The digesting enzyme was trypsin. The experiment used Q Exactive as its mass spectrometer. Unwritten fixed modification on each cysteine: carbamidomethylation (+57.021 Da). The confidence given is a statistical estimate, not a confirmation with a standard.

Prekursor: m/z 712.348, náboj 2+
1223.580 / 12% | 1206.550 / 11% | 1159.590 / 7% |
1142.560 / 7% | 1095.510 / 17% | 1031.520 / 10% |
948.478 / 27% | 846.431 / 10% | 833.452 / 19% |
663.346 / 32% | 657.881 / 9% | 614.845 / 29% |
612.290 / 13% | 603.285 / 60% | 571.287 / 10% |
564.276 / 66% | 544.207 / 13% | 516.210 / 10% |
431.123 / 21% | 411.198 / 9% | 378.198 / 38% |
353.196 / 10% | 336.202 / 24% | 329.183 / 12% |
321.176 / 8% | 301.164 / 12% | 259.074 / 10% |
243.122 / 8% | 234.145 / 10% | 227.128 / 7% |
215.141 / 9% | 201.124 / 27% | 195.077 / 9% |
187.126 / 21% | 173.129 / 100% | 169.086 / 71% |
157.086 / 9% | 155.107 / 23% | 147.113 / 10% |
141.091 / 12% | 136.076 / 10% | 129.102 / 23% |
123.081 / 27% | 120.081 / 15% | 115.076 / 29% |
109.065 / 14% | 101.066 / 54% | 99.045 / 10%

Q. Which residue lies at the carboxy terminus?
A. The residue is lysine (K).

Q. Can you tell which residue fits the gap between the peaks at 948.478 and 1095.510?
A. Measured gap 147.032 versus residue mass 147.035: a match to methionine (M) with oxidation.

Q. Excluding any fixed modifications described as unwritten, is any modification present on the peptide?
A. Yes, the peptide has oxidation on M4.

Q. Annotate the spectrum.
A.
173.129: a2
564.276: y5
603.285: y11-H2O²⁺
378.198: y4
663.346: y6
201.124: b2
948.478: y9
129.102: y1-H2O
833.452: y8
1095.510: y10
612.290: y11²⁺
329.183: b3
1223.580: y11
1206.550: y11-NH3
147.113: y1
1031.520: y10-CH4SO
234.145: y2
321.176: y3

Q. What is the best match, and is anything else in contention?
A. TVQM[Oxidation]DGLVWGSSK [very strong]

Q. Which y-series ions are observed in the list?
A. y1, y2, y3, y4, y5, y6, y8, y9, y10 and y11.

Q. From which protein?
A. Elongation factor 1-delta (eef1d, P29693), residues 204 to 216; number of other genes with the same peptide: 7.